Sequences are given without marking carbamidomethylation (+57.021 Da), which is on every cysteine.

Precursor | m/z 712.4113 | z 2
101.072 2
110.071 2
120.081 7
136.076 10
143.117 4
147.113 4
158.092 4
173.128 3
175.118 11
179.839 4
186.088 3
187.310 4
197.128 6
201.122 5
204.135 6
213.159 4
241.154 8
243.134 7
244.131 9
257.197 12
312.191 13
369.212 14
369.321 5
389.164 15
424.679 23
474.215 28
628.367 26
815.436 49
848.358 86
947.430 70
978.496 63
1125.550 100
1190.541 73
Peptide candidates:
#1 (+27.99)-IVAGLEGKPLVDGK (0.40)
Neutral mass: 1422.808 Da
Annotated peaks:
* 147.113 = y1
* 204.135 = y2
* 213.159 = a2
* 241.154 = b2
* 312.191 = b3
* 369.212 = b4
* 628.367 = y6

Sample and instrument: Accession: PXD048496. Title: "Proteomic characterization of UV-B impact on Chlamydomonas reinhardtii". The sample derives from Chlamydomonas reinhardtii. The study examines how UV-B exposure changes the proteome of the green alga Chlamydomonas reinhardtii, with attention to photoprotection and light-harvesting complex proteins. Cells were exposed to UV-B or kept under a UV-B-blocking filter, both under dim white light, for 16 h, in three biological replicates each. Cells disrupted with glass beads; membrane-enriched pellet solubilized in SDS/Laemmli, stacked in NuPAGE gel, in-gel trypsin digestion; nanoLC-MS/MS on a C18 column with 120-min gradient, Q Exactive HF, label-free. Experimental condition: material: cells, membrane-enriched pellet; treatment: UV-B; time: 16 h; medium: High Salt Medium. Proteolysis: trypsin. Data were collected on Q Exactive HF.